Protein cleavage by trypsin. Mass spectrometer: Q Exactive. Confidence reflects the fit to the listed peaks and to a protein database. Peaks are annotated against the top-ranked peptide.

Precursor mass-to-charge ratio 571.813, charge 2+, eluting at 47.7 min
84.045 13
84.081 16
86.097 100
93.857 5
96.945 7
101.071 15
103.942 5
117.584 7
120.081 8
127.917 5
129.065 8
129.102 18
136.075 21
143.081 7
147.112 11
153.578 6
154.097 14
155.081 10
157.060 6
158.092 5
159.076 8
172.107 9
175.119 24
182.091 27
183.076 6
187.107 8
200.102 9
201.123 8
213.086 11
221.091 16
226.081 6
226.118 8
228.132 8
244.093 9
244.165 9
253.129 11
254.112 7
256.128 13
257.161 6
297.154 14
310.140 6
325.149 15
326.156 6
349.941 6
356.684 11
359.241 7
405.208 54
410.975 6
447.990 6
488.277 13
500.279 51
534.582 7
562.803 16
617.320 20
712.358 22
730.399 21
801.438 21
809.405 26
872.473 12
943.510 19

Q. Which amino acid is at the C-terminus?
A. Arginine (R)

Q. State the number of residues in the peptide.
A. Peptide length = 11 residues.

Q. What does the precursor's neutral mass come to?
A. With 1.00728 as the proton mass, (m/z − 1.00728) × 2 = 1141.611 Da.

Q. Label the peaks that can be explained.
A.
* 84.045 = imm(E-H2O)
* 86.097 = imm(L/I)
* 101.071 = a_1+
* 143.081 = internal AA
* 158.092 = y_1-NH3+
* 172.107 = a_2+
* 175.119 = y_1+
* 182.091 = b_2-H2O+
* 183.076 = b_2-NH3+
* 200.102 = b_2+
* 253.129 = b_3-H2O+
* 254.112 = b_3-NH3+
* 325.149 = b_4-NH3+
* 359.241 = y_3+
* 488.277 = y_4+
* 562.803 = precursor-H2O++
* 617.320 = y_5+
* 730.399 = y_6+
* 801.438 = y_7+
* 872.473 = y_8+
* 943.510 = y_9+

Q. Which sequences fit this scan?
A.
1. QAAAALEEALR: 0.90

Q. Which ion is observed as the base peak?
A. The peak at m/z 86.097 is imm(L/I): the immonium ion of leucine or isoleucine.

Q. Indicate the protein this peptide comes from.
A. Putative RNA polymerase sigma-E factor (NITMOv2_4567, A0A0K2GJ30), residues 139 to 149.